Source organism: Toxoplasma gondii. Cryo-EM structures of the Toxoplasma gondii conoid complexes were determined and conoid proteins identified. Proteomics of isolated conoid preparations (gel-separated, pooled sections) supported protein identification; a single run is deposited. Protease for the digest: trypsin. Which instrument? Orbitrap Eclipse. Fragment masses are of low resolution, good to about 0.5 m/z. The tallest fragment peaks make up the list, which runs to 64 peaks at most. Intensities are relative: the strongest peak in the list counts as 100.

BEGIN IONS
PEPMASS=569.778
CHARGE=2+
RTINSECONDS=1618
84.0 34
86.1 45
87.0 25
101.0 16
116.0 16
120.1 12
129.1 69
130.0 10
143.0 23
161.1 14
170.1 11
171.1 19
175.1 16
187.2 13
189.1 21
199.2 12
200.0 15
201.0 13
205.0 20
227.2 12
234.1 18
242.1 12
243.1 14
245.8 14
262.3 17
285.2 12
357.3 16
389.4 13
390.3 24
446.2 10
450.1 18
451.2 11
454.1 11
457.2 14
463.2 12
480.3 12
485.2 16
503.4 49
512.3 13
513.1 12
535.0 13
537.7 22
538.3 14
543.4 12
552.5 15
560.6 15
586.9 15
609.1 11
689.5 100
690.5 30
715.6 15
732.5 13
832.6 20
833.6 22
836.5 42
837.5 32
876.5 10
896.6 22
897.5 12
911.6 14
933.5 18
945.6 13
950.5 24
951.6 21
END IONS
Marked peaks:
175.1  y1+
262.3  y2+
390.3  y3+
503.4  y4+
689.5  y6+
836.5  y7+
950.5  y8+
189.1  b2+
933.5  y8-NH3+
171.1  b2-H2O+
285.2  b3-H2O+
161.1  a2+
86.1  imm L/I
120.1  imm F
690.5  y6+ isotope
Likeliest peptide: STNFGELQSR (99%)
Chemical formula: C47H75N15O18; Backbone bonds with an ion: 7 of 9; Neutral mass: 1137.541 Da; Residues the ladder does not order: S1-T2, G5-E6